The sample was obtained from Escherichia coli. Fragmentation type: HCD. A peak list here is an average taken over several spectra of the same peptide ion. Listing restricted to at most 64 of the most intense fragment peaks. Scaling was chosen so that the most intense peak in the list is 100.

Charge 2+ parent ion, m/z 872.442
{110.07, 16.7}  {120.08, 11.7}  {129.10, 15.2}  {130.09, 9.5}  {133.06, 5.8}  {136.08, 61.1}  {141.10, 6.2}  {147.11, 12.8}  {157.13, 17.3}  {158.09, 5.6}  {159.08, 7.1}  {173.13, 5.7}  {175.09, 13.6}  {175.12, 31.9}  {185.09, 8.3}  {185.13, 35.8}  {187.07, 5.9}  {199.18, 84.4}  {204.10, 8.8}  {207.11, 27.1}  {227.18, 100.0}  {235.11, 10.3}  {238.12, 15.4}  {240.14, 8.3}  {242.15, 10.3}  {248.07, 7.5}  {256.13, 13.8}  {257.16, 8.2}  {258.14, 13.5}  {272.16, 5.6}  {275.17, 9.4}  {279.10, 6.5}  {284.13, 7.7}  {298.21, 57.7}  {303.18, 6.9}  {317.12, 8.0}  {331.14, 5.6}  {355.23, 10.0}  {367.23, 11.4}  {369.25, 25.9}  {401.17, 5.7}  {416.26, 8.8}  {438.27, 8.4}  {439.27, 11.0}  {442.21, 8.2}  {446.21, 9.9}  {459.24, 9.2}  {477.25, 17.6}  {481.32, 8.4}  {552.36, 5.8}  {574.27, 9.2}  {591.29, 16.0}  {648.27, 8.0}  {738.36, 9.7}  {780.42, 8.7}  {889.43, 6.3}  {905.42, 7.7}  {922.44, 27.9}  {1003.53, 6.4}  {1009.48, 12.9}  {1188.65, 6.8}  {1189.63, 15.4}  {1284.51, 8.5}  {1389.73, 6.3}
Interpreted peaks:
| m/z | ion |
|---|---|
| 175.12 | y1 +R |
| 303.18 | y2 +Q |
| 416.26 | y3 +L |
| 1003.53 | y8 |
| 1189.63 | y10 +SV |
| 1389.73 | y12 +SI |
| 187.07 | b2 +DA |
| 284.13 | b3 +P |
| 442.21 | b5 +AS |
| 158.09 | y1-NH3 |
| 159.08 | a2 |
| 256.13 | a3 |
Best candidate: DAPASISVITQ[Deamidated]EDLQR
Posterior probability: 90%
Elemental formula: C73H122N20O29 | Intensity explained: 13% | Backbone bonds with an ion: 9 of 15 | Protein match: Colicin I receptor (cirA, P17315) | Residues: 46-61 | Species: Escherichia coli